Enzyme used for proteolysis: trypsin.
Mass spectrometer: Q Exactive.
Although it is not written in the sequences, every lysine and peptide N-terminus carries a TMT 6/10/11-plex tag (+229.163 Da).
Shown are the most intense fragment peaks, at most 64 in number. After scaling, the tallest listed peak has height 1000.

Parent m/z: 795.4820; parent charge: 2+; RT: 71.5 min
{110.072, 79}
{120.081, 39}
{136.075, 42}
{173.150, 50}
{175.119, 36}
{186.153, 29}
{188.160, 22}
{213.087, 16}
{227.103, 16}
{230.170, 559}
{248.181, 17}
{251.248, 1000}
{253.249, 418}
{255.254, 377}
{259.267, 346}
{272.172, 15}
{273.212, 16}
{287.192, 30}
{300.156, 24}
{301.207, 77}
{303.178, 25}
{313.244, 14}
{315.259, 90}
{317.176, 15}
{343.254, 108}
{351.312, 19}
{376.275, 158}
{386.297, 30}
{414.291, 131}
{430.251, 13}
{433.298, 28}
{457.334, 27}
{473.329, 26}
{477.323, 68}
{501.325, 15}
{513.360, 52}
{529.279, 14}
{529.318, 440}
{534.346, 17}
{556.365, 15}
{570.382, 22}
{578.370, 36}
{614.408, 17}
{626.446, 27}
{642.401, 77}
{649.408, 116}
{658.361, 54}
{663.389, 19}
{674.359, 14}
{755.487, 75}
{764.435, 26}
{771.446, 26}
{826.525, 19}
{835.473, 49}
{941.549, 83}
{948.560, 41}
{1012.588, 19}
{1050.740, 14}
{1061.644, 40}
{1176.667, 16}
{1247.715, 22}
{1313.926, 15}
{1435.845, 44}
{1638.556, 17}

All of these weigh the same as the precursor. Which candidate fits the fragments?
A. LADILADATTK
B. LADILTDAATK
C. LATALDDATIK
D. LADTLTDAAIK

It's A: LADILADATTK. In terms of matched b and y ions, the counts are 18 for A, 12 for B, 5 for C and 7 for D.

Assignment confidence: 99%
Assignments:
230.170 → whole tag
300.156 → int ADI
315.259 → a1
343.254 → b1
376.275 → y1
386.297 → a2
414.291 → b2
477.323 → y2
501.325 → a3
529.318 → b3
578.370 → y3
614.408 → a4
642.401 → b4
649.408 → y4
755.487 → b5
764.435 → y5
826.525 → b6
835.473 → y6
941.549 → b7
948.560 → y7
1012.588 → b8
1061.644 → y8
1176.667 → y9
1247.715 → y10